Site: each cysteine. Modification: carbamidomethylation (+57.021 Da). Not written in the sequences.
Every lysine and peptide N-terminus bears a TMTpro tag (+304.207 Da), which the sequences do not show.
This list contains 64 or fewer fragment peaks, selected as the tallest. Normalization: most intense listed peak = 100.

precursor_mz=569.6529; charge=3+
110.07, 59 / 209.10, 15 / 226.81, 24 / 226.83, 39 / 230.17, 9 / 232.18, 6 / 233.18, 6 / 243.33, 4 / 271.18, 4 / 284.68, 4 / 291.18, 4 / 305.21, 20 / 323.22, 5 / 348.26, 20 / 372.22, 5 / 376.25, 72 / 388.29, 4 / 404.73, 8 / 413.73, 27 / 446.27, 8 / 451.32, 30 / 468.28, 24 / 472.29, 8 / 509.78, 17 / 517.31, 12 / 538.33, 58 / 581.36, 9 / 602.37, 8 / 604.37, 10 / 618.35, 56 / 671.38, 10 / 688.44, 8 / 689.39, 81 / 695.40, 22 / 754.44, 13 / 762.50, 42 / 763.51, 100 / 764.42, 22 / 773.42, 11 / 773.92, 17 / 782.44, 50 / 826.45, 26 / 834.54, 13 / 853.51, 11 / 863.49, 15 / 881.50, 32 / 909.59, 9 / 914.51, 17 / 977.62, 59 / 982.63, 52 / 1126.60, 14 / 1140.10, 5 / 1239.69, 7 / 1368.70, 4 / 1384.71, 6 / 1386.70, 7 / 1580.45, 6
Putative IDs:
  YLGGSVHATAGTLR - secure
PTMs: only the fixed ones | Formula: C69[13C]7H124N20[15N]2O22 | Monoisotopic mass: 1705.9436 Da | Error: -3.9 ppm | Bonds covered: 9 of 13 | Neutral mass: 1705.937 Da | Residues whose order the peaks leave open: G11-R14
Assignments: y4 446.27, y5 +A 517.31, y6 +T 618.35, y7 +A 689.39, y8 +H 826.45, y8^2 413.73, y12 1126.60, y13 +L 1239.69, b1 +Y 468.28, b2 +L 581.36, b4 +GG 695.40, b5 +S 782.44, b6 +V 881.50, b7^2 +H 509.78, y2-17 271.18, y3-17 372.22, y7-18 671.38, y8-18^2 404.73, b5-18 764.42, b6-18 863.49, a5 754.44, a6 853.51, internal HA 209.10, imm. H 110.07, cleaved tag 305.21

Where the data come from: Digested with trypsin. Instrument used: Orbitrap Fusion Lumos.